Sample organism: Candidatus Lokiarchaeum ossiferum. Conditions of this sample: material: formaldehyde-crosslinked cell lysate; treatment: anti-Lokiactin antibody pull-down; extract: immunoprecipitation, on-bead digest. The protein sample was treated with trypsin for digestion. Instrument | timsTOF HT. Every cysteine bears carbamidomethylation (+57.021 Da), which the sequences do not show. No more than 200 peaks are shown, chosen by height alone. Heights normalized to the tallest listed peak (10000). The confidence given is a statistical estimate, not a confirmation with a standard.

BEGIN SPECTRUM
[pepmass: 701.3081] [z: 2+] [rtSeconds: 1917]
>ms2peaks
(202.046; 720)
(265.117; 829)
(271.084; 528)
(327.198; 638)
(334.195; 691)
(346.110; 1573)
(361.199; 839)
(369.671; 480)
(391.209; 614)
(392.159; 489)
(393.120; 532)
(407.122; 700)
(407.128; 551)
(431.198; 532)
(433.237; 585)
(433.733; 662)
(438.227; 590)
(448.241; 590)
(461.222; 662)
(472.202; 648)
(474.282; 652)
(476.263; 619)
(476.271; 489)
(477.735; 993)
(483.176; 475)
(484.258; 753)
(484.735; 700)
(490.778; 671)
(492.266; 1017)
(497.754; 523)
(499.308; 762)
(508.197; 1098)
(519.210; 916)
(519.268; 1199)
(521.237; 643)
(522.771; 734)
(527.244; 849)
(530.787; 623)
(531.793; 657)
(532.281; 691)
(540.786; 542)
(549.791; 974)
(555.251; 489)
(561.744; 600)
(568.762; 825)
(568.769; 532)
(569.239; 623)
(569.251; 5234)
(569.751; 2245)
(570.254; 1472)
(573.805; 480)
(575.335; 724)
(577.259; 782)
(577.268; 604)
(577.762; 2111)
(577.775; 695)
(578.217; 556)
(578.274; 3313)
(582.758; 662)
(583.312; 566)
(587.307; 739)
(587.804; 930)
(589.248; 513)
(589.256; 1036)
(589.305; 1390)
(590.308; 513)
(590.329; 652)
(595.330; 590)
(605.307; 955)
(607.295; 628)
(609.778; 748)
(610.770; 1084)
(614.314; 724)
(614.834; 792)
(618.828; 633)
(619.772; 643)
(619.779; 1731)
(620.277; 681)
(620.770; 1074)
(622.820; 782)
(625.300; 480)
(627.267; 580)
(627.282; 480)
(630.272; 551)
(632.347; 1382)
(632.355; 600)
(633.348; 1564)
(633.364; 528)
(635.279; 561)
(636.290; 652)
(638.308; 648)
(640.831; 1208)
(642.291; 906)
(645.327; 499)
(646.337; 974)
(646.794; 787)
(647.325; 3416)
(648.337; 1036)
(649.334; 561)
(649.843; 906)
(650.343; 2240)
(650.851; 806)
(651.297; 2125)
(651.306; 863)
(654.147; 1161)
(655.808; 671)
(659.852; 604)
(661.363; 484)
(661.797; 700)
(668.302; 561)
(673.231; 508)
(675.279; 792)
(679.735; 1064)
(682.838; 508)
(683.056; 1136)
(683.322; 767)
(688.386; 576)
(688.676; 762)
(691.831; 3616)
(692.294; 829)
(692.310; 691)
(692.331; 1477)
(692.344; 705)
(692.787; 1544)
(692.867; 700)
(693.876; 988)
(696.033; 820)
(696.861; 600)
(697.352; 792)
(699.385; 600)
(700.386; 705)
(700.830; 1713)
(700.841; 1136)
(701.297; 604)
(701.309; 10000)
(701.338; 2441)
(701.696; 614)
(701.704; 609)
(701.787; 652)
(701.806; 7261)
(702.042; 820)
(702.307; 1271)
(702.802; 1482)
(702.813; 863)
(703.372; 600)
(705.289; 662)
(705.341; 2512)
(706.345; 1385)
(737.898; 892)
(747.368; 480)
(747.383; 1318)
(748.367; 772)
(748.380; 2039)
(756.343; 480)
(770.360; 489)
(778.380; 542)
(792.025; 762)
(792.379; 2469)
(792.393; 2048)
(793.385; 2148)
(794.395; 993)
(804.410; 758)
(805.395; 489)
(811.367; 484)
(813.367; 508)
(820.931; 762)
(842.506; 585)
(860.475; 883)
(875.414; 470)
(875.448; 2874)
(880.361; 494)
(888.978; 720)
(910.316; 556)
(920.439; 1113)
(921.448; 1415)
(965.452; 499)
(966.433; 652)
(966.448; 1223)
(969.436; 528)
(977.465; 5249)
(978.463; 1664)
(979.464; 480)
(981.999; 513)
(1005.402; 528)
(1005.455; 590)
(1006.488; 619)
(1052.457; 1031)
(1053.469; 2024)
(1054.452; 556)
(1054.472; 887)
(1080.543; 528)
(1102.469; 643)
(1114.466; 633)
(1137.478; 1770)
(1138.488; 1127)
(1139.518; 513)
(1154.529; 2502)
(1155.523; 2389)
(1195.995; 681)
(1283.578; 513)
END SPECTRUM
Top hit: YTCGQCGTIWR
ID confidence: 0.99
Modified residues: only the fixed ones
Precursor error: +3.6 ppm
Bond coverage: 9 of 10
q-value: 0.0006
Taxon: Candidatus Lokiarchaeum
Annotated peaks:
265.117,b2
361.199,y2
474.282,y3
569.251,y9²⁺
569.751,y9²⁺ isotope
570.254,y9²⁺ 2nd isotope
575.335,y4
610.770,y10-H2O²⁺
619.779,y10²⁺
620.277,y10²⁺ isotope
632.347,y5
692.294,prec-H2O²⁺
692.787,prec-NH3²⁺
701.309,prec²⁺
792.379,y6
793.385,y6 isotope
794.395,y6 2nd isotope
910.316,b8-H2O
920.439,y7
977.465,y8
978.463,y8 isotope
979.464,y8 2nd isotope
1137.478,y9
1138.488,y9 isotope